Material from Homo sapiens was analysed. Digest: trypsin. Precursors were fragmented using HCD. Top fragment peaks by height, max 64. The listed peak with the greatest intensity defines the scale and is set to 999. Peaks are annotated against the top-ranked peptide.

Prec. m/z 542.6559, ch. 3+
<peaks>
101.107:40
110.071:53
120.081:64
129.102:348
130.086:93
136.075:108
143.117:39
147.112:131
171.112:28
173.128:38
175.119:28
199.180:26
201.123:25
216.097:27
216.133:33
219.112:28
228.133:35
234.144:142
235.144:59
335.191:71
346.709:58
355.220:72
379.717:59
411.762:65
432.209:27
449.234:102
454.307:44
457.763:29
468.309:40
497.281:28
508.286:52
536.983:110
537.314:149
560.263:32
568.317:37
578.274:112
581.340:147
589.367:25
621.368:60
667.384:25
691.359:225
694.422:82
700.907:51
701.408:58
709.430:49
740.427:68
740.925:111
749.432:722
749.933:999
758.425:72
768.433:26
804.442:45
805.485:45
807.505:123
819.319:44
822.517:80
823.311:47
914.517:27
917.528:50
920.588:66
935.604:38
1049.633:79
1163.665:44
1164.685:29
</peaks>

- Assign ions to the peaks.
  147.112 (y1) | 234.144 (y2) | 335.191 (y3) | 449.234 (y4) | 578.274 (y5) | 691.359 (y6) | 804.442 (y7) | 917.528 (y8) | 700.907 (y12(2+)) | 749.432 (y13(2+)) | 709.430 (b6) | 355.220 (b6(2+)) | 822.517 (b7) | 411.762 (b7(2+)) | 935.604 (b8) | 468.309 (b8(2+)) | 589.367 (b10(2+)) | 740.427 (b13(2+)) | 129.102 (y1-H2O) | 130.086 (y1-NH3) | 216.133 (y2-H2O) | 432.209 (y4-NH3) | 560.263 (y5-H2O) | 740.925 (y13-NH3(2+)) | 346.709 (b6-NH3(2+)) | 805.485 (b7-NH3) | 101.107 (a1) | 536.983 (parent-NH3(3+)) | 216.097 (NT internal) | 581.340 (PLRVD internal) | 694.422 (PLRVDL internal) | 537.314 (parent-NH3(3+) 13C) | 701.408 (y12(2+) 13C) | 749.933 (y13(2+) 13C)

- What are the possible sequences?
  1. KPLRVDLILENTSK, 0.99